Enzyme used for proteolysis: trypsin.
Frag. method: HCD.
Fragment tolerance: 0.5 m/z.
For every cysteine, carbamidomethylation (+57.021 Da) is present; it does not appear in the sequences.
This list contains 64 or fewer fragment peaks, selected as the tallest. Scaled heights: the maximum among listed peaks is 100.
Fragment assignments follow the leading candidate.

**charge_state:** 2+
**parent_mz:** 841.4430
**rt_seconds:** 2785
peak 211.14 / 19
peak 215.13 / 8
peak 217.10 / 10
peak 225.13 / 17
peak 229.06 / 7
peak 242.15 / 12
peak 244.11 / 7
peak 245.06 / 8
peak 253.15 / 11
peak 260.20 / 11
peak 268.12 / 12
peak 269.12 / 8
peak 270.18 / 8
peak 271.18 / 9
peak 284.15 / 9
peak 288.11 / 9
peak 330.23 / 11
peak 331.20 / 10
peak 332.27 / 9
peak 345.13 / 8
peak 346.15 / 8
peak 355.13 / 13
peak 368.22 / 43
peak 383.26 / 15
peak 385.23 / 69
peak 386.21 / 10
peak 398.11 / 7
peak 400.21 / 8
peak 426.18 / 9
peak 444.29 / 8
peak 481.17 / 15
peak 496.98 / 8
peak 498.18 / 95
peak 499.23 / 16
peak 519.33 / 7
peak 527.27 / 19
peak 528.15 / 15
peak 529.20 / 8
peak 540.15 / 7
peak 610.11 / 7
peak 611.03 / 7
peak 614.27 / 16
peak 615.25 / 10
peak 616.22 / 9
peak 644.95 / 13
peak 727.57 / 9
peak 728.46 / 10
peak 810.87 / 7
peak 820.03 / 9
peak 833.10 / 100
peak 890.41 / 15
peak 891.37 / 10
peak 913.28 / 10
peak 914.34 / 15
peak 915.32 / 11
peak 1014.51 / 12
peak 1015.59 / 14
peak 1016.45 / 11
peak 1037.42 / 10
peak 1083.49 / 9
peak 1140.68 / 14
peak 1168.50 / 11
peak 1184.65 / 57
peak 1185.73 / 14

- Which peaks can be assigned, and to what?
  288.11 y2 +LR
385.23 y3 +P
1083.49 y8
1184.65 y9 +T
383.26 b3 +RLI
498.18 b4 +D
890.41 b7 +TYQ
1037.42 b8 +F
519.33 b8^2
1168.50 b9 +M
271.18 y2-NH3
368.22 y3-NH3
253.15 b2-NH3
481.17 b4-NH3
242.15 a2
355.13 a3
386.21 y3 13C
499.23 b4 13C
891.37 b7 13C
1185.73 y9 13C

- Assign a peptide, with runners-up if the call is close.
  RLIDTYQFMEPLR 0.99

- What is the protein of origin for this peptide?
  Pyridoxal 5'-phosphate synthase subunit PdxT (pdxT, P37528), residues 54 to 66.